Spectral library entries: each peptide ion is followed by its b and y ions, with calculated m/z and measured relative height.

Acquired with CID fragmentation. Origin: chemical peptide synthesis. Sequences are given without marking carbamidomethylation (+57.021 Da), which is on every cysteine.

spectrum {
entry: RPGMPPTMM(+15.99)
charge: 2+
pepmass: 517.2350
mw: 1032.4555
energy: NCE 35
mz                norm. int. (%)    Annotation
166.053           9                 y1+
254.161           11                b2+
270.142           1                 b5++
297.094           7                 y2+
311.183           1                 b3+
369.192           6                 b7++
398.141           1                 y3+
442.223           100               b4+
495.194           11                y4+
539.276           3                 b5+
592.247           53                y5+
636.329           1                 b6+
723.287           2                 y6+
737.376           10                b7+
780.309           4                 y7+
868.417           13                b8+
877.362           1                 y8+
}

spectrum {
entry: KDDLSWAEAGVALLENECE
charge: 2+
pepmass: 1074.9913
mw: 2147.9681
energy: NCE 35
mz                norm. int. (%)    Annotation
308.091           3                 y2+
359.156           1                 b3+
437.134           3                 y3+
472.240           4                 b4+
508.738           1                 b9++
537.249           1                 b10++
551.177           12                y4+
559.272           5                 b5+
622.301           1                 b12++
680.219           16                y5+
735.385           1                 b14++
745.352           19                b6+
793.303           36                y6+
816.389           25                b7+
906.387           30                y7+
921.449           7                 b17++
945.431           42                b8+
977.424           73                y8+
1001.465          11                b18++
1016.468          53                b9+
1076.493          1                 y9+
1133.514          34                y10+
1172.558          100               b11+
1204.551          32                y11+
1243.595          44                b12+
1333.594          23                y12+
1356.679          58                b13+
1404.631          22                y13+
1469.763          41                b14+
1590.710          12                y14+
1598.806          22                b15+
1677.742          8                 y15+
1712.849          4                 b16+
1790.827          1                 y16+
1841.892          10                b17+
1905.854          1                 y17+
}

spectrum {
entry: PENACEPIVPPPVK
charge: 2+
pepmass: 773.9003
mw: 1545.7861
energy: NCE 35
mz                norm. int. (%)    Annotation
227.103           1                 b2+
246.181           1                 y2+
341.146           4                 b3+
343.234           6                 y3+
375.250           1                 y7++
412.183           5                 b4+
440.287           9                 y4+
488.297           1                 y9++
537.340           100               y5+
572.213           4                 b5+
603.831           1                 y11++
636.408           6                 y6+
660.853           1                 y12++
701.256           21                b6+
749.492           1                 y7+
798.309           1                 b7+
846.545           37                y8+
911.393           6                 b8+
975.587           13                y9+
1010.461          72                b9+
1107.514          3                 b10+
1135.618          14                y10+
1204.567          1                 b11+
1206.655          5                 y11+
1301.620          1                 b12+
1320.698          8                 y12+
1400.688          2                 b13+
1449.741          1                 y13+
}

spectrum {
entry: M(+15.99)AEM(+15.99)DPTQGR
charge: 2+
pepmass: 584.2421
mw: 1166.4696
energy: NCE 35
mz                norm. int. (%)    Annotation
175.119           2                 y1+
219.080           14                b2+
232.140           26                y2+
337.167           1                 y6++
348.122           18                b3+
360.199           14                y3+
410.685           2                 y7++
461.247           5                 y4+
475.206           7                 y8++
495.158           14                b4+
510.724           3                 y9++
558.299           100               y5+
610.185           45                b5+
673.326           34                y6+
808.285           7                 b7+
820.362           42                y7+
936.344           20                b8+
949.404           32                y8+
993.365           5                 b9+
1020.441          6                 y9+
}

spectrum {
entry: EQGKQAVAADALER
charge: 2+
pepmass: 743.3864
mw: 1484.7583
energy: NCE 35
mz                norm. int. (%)    Annotation
258.108           5                 b2+
304.162           7                 y2+
315.130           2                 b3+
371.198           2                 b7++
373.196           3                 y7++
417.246           8                 y3+
422.730           1                 y8++
442.235           3                 b9++
443.225           5                 b4+
458.248           1                 y9++
488.283           97                y4+
522.278           2                 y10++
535.267           18                b11++
571.283           12                b5+
586.325           17                y11++
603.310           29                y5+
614.836           48                y12++
642.321           15                b6+
656.331           4                 b13++
674.347           47                y6+
678.865           44                y13++
745.384           4                 y7+
812.426           9                 b8+
844.452           73                y8+
883.463           7                 b9+
915.489           100               y9+
998.490           22                b10+
1043.548          88                y10+
1069.527          2                 b11+
1171.643          3                 y11+
1182.611          4                 b12+
1228.664          12                y12+
1311.654          9                 b13+
1356.723          1                 y13+
}

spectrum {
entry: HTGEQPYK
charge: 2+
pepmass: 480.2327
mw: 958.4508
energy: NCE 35
mz                norm. int. (%)    Annotation
147.113           5                 y1+
213.093           1                 b4++
239.114           51                b2+
268.147           2                 y4++
277.122           5                 b5++
296.135           1                 b3+
310.176           5                 y2+
325.648           9                 b6++
361.179           4                 y6++
407.180           45                b7++
407.229           45                y3+
425.178           36                b4+
535.287           37                y4+
553.237           37                b5+
650.289           3                 b6+
664.330           3                 y5+
721.352           100               y6+
813.353           22                b7+
822.399           81                y7+
}

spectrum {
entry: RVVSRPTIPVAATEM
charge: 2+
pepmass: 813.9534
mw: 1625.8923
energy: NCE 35
mz                norm. int. (%)    Annotation
256.177           1                 b2+
279.101           4                 y2+
355.245           6                 b3+
380.149           3                 y3+
442.277           4                 b4+
451.186           2                 y4+
455.285           4                 b8++
522.223           5                 y5+
553.346           13                b10++
588.864           13                b11++
593.318           2                 y11++
598.378           14                b5+
621.291           7                 y6+
624.383           15                b12++
674.907           100               b13++
686.369           6                 y13++
695.431           7                 b6+
718.344           22                y7+
739.428           89                b14++
796.479           63                b7+
831.428           6                 y8+
909.563           8                 b8+
932.476           1                 y9+
1006.616          2                 b9+
1029.529          9                 y10+
1105.684          2                 b10+
1176.721          3                 b11+
1185.630          2                 y11+
1247.758          2                 b12+
1272.662          3                 y12+
1348.806          4                 b13+
1371.730          5                 y13+
1470.798          10                y14+
1477.849          1                 b14+
}

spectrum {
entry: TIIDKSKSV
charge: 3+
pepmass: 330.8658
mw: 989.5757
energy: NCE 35
mz                norm. int. (%)    Annotation
118.086           2                 y1+
167.110           1                 y3++
205.118           1                 y2+
210.626           1                 y4++
215.139           17                b2+
274.674           4                 y5++
286.176           6                 b5++
329.692           1                 b6++
388.729           100               y7++
393.740           1                 b7++
420.245           1                 y4+
437.256           5                 b8++
443.250           1                 b4+
445.271           18                y8++
548.340           1                 y5+
571.345           1                 b5+
658.377           1                 b6+
663.367           1                 y6+
}

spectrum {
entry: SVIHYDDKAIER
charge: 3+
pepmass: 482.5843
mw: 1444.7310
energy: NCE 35
mz                norm. int. (%)    Annotation
175.119           6                 y1+
187.108           8                 b2+
209.126           2                 y3++
219.129           1                 b4++
300.192           5                 b3+
300.661           1                 b5++
304.162           6                 y2+
308.692           16                y5++
358.174           7                 b6++
366.206           100               y6++
417.246           16                y3+
423.719           4                 y7++
437.251           5                 b4+
488.283           23                y4+
505.251           17                y8++
515.254           7                 b9++
571.796           1                 b10++
573.781           33                y9++
600.314           3                 b5+
616.378           5                 y5+
630.323           65                y10++
636.317           4                 b11++
679.857           1                 y11++
715.341           49                b6+
731.405           1                 y6+
830.368           7                 b7+
846.432           1                 y7+
958.463           1                 b8+
1009.495          5                 y8+
1029.500          1                 b9+
}

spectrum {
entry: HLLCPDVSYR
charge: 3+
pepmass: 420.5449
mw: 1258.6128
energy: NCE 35
mz                norm. int. (%)    Annotation
126.079           1                 b2++
175.119           13                y1+
213.111           15                y3++
251.150           2                 b2+
262.636           17                b4++
262.645           17                y4++
311.163           3                 b5++
320.158           2                 y5++
338.182           17                y2+
368.676           100               b6++
368.685           100               y6++
425.214           15                y3+
448.700           1                 y7++
461.726           6                 b8++
524.265           70                b4+
524.283           70                y4+
543.258           3                 b9++
621.318           1                 b5+
639.310           4                 y5+
736.345           32                b6+
736.362           32                y6+
835.413           1                 b7+
922.445           1                 b8+
}

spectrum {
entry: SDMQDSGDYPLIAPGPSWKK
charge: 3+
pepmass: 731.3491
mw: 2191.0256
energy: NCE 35
mz                norm. int. (%)    Annotation
231.147           1                 y3++
275.208           1                 y2+
323.190           1                 y5++
334.107           5                 b3+
400.227           6                 y7++
435.745           10                y8++
461.287           2                 y3+
462.165           7                 b4+
492.287           2                 y9++
548.319           3                 y4+
577.192           8                 b5+
597.356           7                 y11++
645.372           4                 y5+
664.224           49                b6+
678.887           9                 y12++
702.393           4                 y6+
721.246           4                 b7+
736.401           1                 y13++
764.912           26                y14++
799.446           7                 y7+
808.428           45                y15++
836.273           2                 b8+
865.941           100               y16++
870.483           3                 y8+
929.970           51                y17++
983.567           2                 y9+
995.491           18                y18++
999.336           3                 b9+
1023.467          2                 b19++
1053.004          2                 y19++
1096.389          1                 b10+
1096.651          1                 y10+
1193.704          1                 y11+
1209.473          2                 b11+
1322.557          2                 b12+
1356.767          1                 y12+
1393.594          1                 b13+
}

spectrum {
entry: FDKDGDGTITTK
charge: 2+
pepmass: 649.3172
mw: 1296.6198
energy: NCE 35
mz                norm. int. (%)    Annotation
248.160           6                 y2+
263.103           2                 b2+
349.208           13                y3+
391.198           6                 b3+
418.675           1                 b8++
454.222           1                 y9++
462.292           6                 y4+
475.217           1                 b9++
506.225           29                b4+
518.269           100               y10++
525.741           1                 b10++
563.246           8                 b5+
563.340           8                 y5+
575.783           40                y11++
576.264           40                b11++
620.361           61                y6+
678.273           33                b6+
735.294           12                b7+
735.388           12                y7+
792.410           66                y8+
836.342           4                 b8+
907.437           94                y9+
949.426           9                 b9+
1035.532          12                y10+
1050.474          7                 b10+
1150.559          2                 y11+
1151.521          7                 b11+
}

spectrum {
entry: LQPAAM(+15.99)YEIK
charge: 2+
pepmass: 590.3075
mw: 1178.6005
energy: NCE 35
mz                norm. int. (%)    Annotation
242.150           26                b2+
260.197           1                 y2+
339.203           1                 b3+
389.239           1                 y3+
410.240           1                 b4+
421.210           1                 y7++
469.736           59                y8++
481.277           1                 b5+
533.766           2                 y9++
552.303           1                 y4+
628.312           1                 b6+
699.338           1                 y5+
770.375           1                 y6+
791.376           1                 b7+
841.412           1                 y7+
920.418           1                 b8+
938.465           100               y8+
1033.502          1                 b9+
1066.524          1                 y9+
}